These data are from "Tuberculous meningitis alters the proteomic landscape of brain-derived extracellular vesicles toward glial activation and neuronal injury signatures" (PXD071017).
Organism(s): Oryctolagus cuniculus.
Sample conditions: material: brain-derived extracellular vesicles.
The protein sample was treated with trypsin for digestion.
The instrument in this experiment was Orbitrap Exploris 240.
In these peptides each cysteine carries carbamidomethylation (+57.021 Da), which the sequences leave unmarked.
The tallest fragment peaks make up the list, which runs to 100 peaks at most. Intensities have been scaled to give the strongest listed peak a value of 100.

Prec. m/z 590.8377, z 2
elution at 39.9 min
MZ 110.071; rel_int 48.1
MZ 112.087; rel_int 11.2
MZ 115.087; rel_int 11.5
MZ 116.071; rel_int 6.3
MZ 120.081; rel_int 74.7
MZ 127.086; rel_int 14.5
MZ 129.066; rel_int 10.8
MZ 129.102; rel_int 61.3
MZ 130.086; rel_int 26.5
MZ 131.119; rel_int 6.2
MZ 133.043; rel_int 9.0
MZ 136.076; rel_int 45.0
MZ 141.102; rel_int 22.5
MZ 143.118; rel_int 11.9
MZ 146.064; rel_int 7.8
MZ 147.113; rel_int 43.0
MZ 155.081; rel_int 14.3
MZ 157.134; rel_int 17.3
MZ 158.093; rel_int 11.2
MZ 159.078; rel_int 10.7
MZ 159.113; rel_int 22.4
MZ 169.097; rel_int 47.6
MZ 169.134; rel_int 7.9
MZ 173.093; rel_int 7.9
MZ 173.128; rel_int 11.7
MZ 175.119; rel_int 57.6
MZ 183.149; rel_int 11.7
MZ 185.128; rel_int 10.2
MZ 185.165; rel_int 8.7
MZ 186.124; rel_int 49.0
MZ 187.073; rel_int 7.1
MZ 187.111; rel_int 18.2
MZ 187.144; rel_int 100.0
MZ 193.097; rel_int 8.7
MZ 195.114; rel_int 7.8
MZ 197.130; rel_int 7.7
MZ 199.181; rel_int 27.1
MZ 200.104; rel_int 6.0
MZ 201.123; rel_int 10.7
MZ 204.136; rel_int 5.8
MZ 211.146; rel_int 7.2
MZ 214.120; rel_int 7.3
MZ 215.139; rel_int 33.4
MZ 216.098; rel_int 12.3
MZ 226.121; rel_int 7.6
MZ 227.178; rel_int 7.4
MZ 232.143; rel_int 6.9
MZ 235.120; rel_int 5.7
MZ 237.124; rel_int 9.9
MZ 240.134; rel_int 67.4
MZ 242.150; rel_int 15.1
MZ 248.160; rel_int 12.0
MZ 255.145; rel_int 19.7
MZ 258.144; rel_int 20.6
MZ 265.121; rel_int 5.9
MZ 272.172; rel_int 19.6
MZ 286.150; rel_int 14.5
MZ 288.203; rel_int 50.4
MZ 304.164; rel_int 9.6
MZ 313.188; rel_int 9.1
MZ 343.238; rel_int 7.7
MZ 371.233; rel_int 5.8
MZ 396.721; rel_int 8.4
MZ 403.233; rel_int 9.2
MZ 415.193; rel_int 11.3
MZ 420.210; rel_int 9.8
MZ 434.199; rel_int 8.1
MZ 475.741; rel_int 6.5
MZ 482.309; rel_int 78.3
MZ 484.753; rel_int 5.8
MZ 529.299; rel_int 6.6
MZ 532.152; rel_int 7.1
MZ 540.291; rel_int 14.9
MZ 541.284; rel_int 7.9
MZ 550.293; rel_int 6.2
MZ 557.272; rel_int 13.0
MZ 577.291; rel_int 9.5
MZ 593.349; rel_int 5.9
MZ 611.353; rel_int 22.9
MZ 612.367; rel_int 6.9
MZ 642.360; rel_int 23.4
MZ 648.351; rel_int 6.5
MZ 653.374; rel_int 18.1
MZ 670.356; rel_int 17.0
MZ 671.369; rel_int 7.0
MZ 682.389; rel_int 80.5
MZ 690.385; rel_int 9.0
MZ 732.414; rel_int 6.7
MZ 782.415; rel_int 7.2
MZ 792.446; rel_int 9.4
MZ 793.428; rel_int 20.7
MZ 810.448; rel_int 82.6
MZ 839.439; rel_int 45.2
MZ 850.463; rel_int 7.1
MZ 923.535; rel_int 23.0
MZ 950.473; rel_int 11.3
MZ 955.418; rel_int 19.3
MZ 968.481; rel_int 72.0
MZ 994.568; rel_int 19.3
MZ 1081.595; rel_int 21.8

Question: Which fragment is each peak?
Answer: 175.119 (y(1) +R); 272.172 (y(2) +P); 482.309 (y(4) +PL); 611.353 (y(5) +E); 682.389 (y(6) +A); 810.448 (y(7) +Q); 923.535 (y(8) +L); 994.568 (y(9) +A); 1081.595 (y(10) +S); 187.111 (b(2) +VS); 258.144 (b(3) +A); 371.233 (b(4) +L); 158.093 (y(1)-NH3); 255.145 (y(2)-NH3); 593.349 (y(5)-H2O); 792.446 (y(7)-H2O); 793.428 (y(7)-NH3); 396.721 (y(7)-H2O(2+)); 169.097 (b(2)-H2O); 240.134 (b(3)-H2O); 159.113 (a(2)); 313.188 (ALQ internal); 112.087 (Imm-R-NH3)

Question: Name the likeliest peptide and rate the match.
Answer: VSALQAEPLPR [very strong]
Probably co-isolated: TLEGELHDLR, charge 2, m/z 591.81; its peaks: 215.139 (b(2)); 288.203 (y(2)); 403.233 (y(3)); 540.291 (y(4)); 653.374 (y(5)); 782.415 (y(6)); 839.439 (y(7)); 968.481 (y(8))